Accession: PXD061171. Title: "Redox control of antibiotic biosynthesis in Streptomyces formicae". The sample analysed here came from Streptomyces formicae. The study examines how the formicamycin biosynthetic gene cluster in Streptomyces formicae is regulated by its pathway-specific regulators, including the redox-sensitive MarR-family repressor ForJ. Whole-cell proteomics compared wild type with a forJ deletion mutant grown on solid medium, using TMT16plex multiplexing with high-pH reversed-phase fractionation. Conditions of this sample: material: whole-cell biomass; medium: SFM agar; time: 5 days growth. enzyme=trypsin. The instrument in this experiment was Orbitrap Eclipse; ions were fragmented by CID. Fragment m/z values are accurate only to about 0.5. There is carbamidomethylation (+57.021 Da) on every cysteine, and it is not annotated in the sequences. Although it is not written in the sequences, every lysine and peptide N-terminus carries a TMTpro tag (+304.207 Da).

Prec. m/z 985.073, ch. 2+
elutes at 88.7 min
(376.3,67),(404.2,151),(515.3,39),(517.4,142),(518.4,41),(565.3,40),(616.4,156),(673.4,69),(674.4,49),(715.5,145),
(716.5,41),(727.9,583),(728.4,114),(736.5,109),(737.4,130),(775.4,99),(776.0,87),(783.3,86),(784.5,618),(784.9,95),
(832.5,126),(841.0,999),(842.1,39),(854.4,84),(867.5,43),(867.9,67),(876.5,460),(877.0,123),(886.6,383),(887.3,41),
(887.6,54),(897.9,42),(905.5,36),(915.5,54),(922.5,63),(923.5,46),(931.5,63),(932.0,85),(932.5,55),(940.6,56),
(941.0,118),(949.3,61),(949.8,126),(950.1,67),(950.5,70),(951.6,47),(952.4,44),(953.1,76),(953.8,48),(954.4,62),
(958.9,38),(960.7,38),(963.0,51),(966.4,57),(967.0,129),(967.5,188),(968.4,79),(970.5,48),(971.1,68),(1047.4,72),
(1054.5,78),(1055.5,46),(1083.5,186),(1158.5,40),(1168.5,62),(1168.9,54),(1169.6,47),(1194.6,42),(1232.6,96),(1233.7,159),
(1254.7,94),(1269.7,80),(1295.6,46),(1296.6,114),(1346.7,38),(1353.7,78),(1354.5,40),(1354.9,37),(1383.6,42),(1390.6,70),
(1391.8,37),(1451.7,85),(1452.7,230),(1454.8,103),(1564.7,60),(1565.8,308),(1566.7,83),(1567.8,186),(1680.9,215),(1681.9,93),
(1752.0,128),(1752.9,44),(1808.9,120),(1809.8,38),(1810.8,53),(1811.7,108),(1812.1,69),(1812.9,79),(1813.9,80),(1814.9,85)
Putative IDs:
  VLVVGNPANTNALIAQA (confidence 99%)
PTMs: only the fixed ones; Chemical formula: C81[13C]7H150N22[15N]2O26; Calculated mass: 1968.1329 Da; Share of listed intensity explained: 31%; Bonds covered: 12 of 16; Measured neutral mass: 1968.131 Da; Termini: one end was not made by the enzyme
Identified fragments:
886.6 → b6
1565.8 → y16
1452.7 → y15
1680.9 → b14
1083.5 → y11
1567.8 → b13
616.4 → b3
404.2 → b1
715.5 → b4
517.4 → b2
1752.0 → b15
1454.8 → b12
1254.7 → y13
1681.9 → b14 M+1
783.3 → y8-H2O
1566.7 → y16 M+1
1269.7 → b10
1353.7 → y14
1054.5 → b8
376.3 → a1
915.5 → y9
1055.5 → b8 M+1
1752.9 → b15 M+1
1383.6 → b11
518.4 → b2 M+1
716.5 → b4 M+1
1354.5 → y14 M+1
515.3 → y5